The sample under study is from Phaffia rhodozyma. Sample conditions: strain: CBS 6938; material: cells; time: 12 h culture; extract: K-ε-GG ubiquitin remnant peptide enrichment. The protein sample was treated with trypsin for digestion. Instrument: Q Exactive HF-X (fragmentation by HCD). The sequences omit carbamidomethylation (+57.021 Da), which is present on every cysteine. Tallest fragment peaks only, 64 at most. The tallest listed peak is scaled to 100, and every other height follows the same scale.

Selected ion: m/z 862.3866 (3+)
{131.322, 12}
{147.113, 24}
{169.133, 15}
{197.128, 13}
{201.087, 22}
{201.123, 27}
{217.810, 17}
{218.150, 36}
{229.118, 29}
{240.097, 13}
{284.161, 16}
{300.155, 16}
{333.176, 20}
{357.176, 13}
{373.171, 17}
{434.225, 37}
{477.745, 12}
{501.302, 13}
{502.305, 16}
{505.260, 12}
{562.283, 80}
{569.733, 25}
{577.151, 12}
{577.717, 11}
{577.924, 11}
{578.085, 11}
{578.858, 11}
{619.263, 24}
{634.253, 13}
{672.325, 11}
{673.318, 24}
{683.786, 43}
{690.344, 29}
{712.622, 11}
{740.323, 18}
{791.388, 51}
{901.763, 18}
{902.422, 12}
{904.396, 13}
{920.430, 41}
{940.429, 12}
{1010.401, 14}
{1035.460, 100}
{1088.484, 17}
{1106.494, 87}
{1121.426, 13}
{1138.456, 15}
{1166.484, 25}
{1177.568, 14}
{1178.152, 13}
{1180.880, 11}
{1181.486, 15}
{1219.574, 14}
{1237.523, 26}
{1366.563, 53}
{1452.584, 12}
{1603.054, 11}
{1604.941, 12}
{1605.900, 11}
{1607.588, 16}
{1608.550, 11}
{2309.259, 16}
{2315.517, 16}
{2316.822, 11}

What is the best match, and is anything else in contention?
VEQGWGHEDGAAELADETQGATDAK 99%

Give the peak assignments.
ion	m/z
y1	147.113
int. AE	201.087
a2	201.123
y2	218.150
b2	229.118
int. LAD	300.155
y3	333.176
b3	357.176
y4	434.225
y5	505.260
y6	562.283
b12++	619.263
y7-H2O	672.325
y7-NH3	673.318
b13++	683.786
y7	690.344
b14++	740.323
y8	791.388
y9-H2O	902.422
y9	920.430
y10	1035.460
y11-H2O	1088.484
y11	1106.494
b11	1166.484
y12	1219.574
b12	1237.523
b13	1366.563

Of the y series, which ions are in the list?
y1, y2, y3, y4, y5, y6, y7, y8, y9, y10, y11 and y12.

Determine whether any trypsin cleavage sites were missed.
Count: 0.